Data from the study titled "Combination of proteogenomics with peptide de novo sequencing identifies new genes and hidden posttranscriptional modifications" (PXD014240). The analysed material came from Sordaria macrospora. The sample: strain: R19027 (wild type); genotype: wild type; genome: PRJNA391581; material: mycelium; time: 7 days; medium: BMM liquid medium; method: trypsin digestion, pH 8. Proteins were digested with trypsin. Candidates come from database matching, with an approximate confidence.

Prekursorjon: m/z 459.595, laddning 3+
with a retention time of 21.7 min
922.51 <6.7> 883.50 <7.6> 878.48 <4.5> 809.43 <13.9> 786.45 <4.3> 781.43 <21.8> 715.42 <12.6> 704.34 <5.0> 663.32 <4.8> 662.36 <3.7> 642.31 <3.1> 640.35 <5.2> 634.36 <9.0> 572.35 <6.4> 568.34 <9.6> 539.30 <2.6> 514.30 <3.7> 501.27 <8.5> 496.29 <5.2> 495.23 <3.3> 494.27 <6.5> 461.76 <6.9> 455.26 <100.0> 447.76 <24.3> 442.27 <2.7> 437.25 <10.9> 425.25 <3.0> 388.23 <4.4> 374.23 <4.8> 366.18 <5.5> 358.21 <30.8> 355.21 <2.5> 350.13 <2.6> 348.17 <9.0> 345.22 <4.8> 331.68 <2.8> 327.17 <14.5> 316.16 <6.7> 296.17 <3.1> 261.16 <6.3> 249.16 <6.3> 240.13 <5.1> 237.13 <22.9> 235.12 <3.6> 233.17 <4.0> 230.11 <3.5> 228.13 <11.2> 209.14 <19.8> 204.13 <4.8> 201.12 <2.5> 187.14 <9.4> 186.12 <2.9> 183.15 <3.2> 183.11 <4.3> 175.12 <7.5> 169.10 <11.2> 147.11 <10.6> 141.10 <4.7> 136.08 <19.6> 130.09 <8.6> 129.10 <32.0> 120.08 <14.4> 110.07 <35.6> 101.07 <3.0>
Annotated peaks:
- y1, 147.11
- y2, 204.13
- y3, 261.16
- y4, 358.21
- y5, 455.26
- y5^2, 228.13
- y6, 568.34
- y7, 715.42
- y8, 786.45
- y9, 883.50
- b2, 237.13
- b3, 366.18
- b4, 494.27
- b5^2, 296.17
- b6, 662.36
- b6^2, 331.68
- b7, 809.43
- b8, 922.51
- b8^2, 461.76
- y1-H2O, 129.10
- y1-NH3, 130.09
- y2-H2O, 186.12
- b3-H2O, 348.17
- a2, 209.14
- a6, 634.36
- a7, 781.43
- int(PA-CO), 141.10
- int(PA), 169.10
- int(PAF), 316.16
- immonium H, 110.07
- immonium F, 120.08
Putative peptide: HVEKPAFLPPGGK
ID confidence: 99%
Alternative assignments: none
Mods: none; Backbone bonds with an ion: 11 of 12; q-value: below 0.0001; Observed mass: 1375.763 Da; Order taken from the database: H1-V2